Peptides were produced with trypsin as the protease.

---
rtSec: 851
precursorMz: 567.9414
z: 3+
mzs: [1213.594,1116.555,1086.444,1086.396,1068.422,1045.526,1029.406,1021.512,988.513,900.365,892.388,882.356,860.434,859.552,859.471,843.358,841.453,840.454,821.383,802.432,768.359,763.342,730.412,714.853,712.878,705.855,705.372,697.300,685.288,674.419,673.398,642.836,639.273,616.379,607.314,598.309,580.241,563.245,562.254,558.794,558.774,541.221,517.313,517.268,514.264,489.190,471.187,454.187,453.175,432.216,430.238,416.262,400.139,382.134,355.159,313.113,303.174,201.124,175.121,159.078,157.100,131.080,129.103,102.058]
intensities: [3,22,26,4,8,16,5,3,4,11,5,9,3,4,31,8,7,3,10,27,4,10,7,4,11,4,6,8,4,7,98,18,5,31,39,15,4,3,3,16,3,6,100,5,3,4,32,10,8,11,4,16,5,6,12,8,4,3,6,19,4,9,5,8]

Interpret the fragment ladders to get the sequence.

The precursor ion at m/z 567.9414 carries charge 3+, so its neutral mass is 1700.802 Da.

The y ladder begins at 19.018 (water plus a proton) and is read from the C-terminus:
y1 175.121: +156.103 = R
y2 303.174: +128.053 = Q
y3 416.262: +113.088 = L/I
y4 517.313: +101.051 = T
y5 616.379: +99.066 = V
y6 673.398: +57.019 = G
y7 802.432: +129.034 = E
y8 859.471: +57.039 = G
y9 988.513: +129.042 = E
y10 1045.526: +57.013 = G
y11 1116.555: +71.029 = A
y12 1213.594: +97.039 = P
From the last y ion up to MH+: 488.22 = an unresolved gap

b series, N-terminal end first, starting from the mass of a proton (1.007):
b2 159.078: +158.071 = possibly A + S, or G + T (order not shown)
b ion 489.190: +330.112 = an unresolved gap
b ion 843.358: +354.168 = an unresolved gap
b ion 900.365: +57.007 = G
b ion 1029.406: +129.041 = E
b ion 1086.444: +57.038 = G

From these steps alone: {158.071}{330.112}PAGEGEGVTLQR. Mass does not tell L from I, so L stands for either.

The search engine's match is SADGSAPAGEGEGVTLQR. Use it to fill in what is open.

158.071: SA, 158.069 by calculation
330.112: DGSA, 330.118 by calculation
Its calculated mass is 1700.797 Da, and the precursor gives 1700.802.

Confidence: firm, 99%
Marked peaks: 175.121 y1 | 303.174 y2 | 416.262 y3 | 517.313 y4 | 616.379 y5 | 673.398 y6 | 802.432 y7 | 859.471 y8 | 430.238 y8++ | 988.513 y9 | 1045.526 y10 | 1116.555 y11 | 558.794 y11++ | 1213.594 y12 | 607.314 y12++ | 642.836 y13++ | 714.853 y15++ | 159.078 b2 | 489.190 b6 | 843.358 b10 | 900.365 b11 | 1029.406 b12 | 1086.444 b13 | 841.453 y8-H2O | 514.264 y10-H2O++ | 598.309 y12-H2O++ | 705.855 y15-H2O++ | 313.113 b4-H2O | 400.139 b5-H2O | 471.187 b6-H2O | 639.273 b8-H2O | 882.356 b11-H2O | 1068.422 b13-H2O | 131.080 a2 | 562.254 precursor-NH3+++ | 201.124 int. VT | 355.159 int. PAGE